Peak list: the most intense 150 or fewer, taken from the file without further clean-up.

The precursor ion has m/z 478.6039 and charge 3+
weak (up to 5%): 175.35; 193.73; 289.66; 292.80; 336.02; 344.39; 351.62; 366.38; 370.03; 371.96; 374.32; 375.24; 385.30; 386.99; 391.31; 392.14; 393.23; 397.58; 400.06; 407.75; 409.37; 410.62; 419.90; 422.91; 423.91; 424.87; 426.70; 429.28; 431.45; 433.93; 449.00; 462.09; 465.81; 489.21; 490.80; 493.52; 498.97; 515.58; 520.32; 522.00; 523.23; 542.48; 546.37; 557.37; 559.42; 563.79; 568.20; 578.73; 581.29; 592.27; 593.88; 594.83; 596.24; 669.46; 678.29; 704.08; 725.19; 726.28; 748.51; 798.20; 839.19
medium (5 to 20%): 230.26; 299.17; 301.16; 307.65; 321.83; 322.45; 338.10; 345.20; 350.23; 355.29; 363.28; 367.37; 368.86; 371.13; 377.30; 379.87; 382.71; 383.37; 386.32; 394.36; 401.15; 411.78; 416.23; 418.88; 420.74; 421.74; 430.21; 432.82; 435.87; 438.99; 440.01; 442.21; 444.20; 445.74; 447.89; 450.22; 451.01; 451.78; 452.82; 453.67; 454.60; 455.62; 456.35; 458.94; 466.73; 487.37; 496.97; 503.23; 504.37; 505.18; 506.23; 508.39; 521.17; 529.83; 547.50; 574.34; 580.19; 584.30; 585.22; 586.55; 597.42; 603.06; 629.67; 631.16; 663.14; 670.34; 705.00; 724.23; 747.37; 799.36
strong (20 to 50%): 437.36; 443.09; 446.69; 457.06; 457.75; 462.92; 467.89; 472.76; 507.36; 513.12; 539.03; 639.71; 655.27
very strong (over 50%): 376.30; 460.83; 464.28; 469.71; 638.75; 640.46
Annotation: {"376.30": "y1", "507.36": "y2", "670.34": "y3", "386.32": "b1", "464.28": "b5(2+)", "529.83": "b6(2+)", "584.30": "b3-NH3", "472.76": "p-H2O(3+)", "377.30": "y1 13C", "508.39": "y2 13C", "585.22": "b3-NH3 13C"}
First choice: (+229.16)-RSQYYMK(+229.16)
Posterior probability: 0.95
Also possible: none found
Elemental formula: C59[13C]8H106N14[15N]2O16S
Matched intensity: 17%
Cleavages seen: 4 of 6
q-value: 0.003
From protein: Nuclear cap-binding protein subunit 3 (NCBP3, Q53F19)
Protein positions: 276-282
Observed mass: 1432.790 Da

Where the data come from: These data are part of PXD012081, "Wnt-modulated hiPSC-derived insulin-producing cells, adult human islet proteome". The biological source of the sample is Homo sapiens. Conditions of this sample: run type: fraction series; material: hiPSC-derived pancreatic endocrine cells and adult pancreatic islets (mixed in TMT pool); extract: basic pH reversed-phase peptide fraction. For digestion, trypsin was used. Fragmentation by CID; spectra measured on Orbitrap Fusion. Low-resolution MS/MS; allow 0.5 m/z on fragment masses.